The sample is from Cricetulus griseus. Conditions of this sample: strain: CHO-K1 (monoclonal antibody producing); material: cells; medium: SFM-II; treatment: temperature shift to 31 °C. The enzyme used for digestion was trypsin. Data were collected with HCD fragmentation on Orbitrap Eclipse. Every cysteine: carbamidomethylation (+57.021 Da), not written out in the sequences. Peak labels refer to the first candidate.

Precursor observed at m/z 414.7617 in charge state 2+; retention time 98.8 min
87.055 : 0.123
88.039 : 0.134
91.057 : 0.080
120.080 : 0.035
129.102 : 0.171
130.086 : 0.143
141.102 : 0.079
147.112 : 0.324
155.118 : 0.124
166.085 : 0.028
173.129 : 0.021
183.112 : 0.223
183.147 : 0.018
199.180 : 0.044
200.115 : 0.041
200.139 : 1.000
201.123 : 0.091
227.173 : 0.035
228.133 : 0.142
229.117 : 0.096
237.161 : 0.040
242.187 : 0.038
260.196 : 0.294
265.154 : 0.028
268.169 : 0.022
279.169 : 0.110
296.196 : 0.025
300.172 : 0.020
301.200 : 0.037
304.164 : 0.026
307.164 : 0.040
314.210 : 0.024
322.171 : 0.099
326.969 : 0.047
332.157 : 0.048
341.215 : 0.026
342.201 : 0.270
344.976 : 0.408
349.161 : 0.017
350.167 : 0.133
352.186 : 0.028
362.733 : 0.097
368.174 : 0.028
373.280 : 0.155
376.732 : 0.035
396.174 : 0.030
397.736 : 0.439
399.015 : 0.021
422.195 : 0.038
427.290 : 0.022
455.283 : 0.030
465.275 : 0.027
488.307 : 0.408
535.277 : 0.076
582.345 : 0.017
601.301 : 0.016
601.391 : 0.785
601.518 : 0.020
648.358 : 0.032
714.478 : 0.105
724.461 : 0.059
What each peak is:
y1 +K: 147.11
y2 +L: 260.20
y3 +I: 373.28
y4 +D: 488.31
y5 +L: 601.39
y5^2+: 301.20
y6 +L: 714.48
b2 +NL: 228.13
b3 +L: 341.22
y1-H2O: 129.10
y1-NH3: 130.09
y2-H2O: 242.19
a1: 87.06
a2: 200.14
int LL-CO: 199.18
int LD-CO: 201.12
int LL: 227.17
int LD: 229.12
int LLD: 342.20
int LLDI: 455.28
imm D: 88.04
Rank 1: NLLDILK - 50%; alternatively NILDLLK - 50%
Measured neutral mass: 827.509 Da